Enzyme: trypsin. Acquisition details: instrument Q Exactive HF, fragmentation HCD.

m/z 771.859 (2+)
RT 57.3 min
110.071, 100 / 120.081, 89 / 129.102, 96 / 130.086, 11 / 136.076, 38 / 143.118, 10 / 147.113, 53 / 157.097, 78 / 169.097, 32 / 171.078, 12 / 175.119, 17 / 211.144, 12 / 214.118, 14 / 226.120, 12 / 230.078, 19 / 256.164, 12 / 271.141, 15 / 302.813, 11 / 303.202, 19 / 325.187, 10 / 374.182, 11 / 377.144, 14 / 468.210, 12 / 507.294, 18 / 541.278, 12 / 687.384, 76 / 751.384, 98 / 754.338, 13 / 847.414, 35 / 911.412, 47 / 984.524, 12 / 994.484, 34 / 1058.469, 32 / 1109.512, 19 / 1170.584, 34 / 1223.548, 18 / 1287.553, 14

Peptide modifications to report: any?
Yes, list carbamidomethylation on C7 and oxidation on M9.

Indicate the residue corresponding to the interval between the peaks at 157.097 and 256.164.
A gap of 99.067 fits valine (V), residue mass 99.068.

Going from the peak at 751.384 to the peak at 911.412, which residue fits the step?
The match is cysteine (C) with carbamidomethylation: gap 160.028, residue mass 160.031.

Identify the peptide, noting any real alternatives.
1) VGVNDFC(+57.02)PM(+15.99)GFGVK (99%)

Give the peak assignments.
immonium F = 120.081; a2 = 129.102; y1-NH3 = 130.086; y1 = 147.113; b2 = 157.097; int VN = 214.118; int ND = 230.078; b3 = 256.164; int GVN = 271.141; y3 = 303.202; int NDF = 377.144; b5-NH3 = 468.210; y5 = 507.294; y7-CH4SO = 687.384; y7 = 751.384; y8-CH4SO = 847.414; y8 = 911.412; y9-CH4SO = 994.484; y9 = 1058.469; y10-CH4SO = 1109.512; y11-CH4SO = 1223.548; y11 = 1287.553

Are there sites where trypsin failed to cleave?
There are none.

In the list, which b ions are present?
b2 and b3.

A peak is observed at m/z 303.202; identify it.
m/z 303.202 corresponds to y3, i.e. the last 3 residues (GVK), charge 1+.

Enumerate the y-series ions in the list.
y1, y3, y5, y7, y8, y9 and y11.